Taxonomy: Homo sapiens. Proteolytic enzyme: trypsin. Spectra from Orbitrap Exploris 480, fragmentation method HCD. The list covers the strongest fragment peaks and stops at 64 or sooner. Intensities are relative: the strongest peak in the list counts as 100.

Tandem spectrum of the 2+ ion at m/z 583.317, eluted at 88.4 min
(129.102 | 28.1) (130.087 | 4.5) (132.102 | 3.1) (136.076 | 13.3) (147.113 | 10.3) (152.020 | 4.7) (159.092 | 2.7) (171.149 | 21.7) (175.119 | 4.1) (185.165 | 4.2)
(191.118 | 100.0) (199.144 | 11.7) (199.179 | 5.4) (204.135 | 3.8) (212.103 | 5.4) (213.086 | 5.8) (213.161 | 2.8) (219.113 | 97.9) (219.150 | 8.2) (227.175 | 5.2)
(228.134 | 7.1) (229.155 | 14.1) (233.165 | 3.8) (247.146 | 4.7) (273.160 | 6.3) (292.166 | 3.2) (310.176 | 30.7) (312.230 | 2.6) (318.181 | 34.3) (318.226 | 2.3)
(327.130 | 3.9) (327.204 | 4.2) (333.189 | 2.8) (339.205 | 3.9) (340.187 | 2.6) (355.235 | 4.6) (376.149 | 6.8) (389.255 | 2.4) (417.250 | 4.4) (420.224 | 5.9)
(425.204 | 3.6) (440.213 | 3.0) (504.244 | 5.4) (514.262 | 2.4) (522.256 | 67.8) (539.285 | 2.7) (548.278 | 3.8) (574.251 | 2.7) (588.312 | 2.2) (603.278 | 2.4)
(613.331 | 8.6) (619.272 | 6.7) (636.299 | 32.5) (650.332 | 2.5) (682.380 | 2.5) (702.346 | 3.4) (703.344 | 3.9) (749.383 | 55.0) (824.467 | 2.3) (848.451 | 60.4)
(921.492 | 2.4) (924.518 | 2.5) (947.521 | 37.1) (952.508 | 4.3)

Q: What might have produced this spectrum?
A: AFVVLNPDYK
Assignment confidence: 99%

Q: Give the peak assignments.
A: [(129.102, "y1-H2O"), (130.087, "y1-NH3"), (136.076, "Imm-Y"), (147.113, "y1"), (171.149, "internal VV-CO"), (185.165, "internal VL-CO"), (191.118, "a2"), (199.144, "internal VV"), (212.103, "internal NP"), (213.086, "internal PD"), (213.161, "internal VL"), (219.113, "b2"), (219.150, "internal FV-CO"), (228.134, "internal LN"), (247.146, "internal FV"), (292.166, "y2-H2O"), (310.176, "y2"), (312.230, "internal VVL"), (318.181, "b3"), (327.130, "internal NPD"), (327.204, "internal VLN"), (376.149, "internal PDY"), (389.255, "a4"), (417.250, "b4"), (425.204, "y3"), (440.213, "internal LNPD"), (504.244, "y4-H2O"), (522.256, "y4"), (539.285, "y9-NH3^2"), (619.272, "y5-NH3"), (636.299, "y5"), (749.383, "y6"), (848.451, "y7"), (947.521, "y8")]

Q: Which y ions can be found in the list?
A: y1, y2, y3, y4, y5, y6, y7 and y8.

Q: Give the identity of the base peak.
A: The peak at m/z 191.118 belongs to a2, i.e. the first 2 residues (AF), charge 1+, minus CO.